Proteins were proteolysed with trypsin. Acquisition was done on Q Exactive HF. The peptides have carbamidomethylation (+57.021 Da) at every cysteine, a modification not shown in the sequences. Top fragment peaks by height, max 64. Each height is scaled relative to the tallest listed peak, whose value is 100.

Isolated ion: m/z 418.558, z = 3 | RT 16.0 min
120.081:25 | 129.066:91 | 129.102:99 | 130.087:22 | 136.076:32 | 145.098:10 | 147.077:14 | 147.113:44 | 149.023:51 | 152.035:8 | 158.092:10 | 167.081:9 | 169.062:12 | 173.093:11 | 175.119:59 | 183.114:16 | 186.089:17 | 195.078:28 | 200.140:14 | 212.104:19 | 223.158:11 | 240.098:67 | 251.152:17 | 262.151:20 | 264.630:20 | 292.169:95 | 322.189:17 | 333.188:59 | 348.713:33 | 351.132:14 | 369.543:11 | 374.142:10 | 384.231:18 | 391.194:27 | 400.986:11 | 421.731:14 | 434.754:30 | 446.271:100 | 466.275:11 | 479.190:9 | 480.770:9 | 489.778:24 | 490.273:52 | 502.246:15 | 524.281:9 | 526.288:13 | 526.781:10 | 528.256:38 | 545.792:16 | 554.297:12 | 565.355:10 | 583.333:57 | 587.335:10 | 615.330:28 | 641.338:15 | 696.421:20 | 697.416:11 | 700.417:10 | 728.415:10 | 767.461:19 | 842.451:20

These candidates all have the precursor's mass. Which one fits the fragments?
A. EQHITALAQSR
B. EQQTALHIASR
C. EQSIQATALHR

B
Series b and y, matched ions: 2 for A, 11 for B and 1 for C.

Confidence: high, 99%
Fragment assignments: 145.098 (internal TA-CO); 158.092 (y1-NH3); 173.093 (internal TA); 175.119 (y1); 223.158 (internal LH-CO); 240.098 (b2-H2O); 251.152 (internal LH); 262.151 (y2); 292.169 (y5++); 322.189 (internal ALH); 333.188 (y3); 348.713 (y6++); 384.231 (y7++); 434.754 (y8++); 446.271 (y4); 489.778 (y9-H2O++); 490.273 (y9-NH3++); 554.297 (y10-NH3++); 583.333 (y5); 696.421 (y6); 767.461 (y7)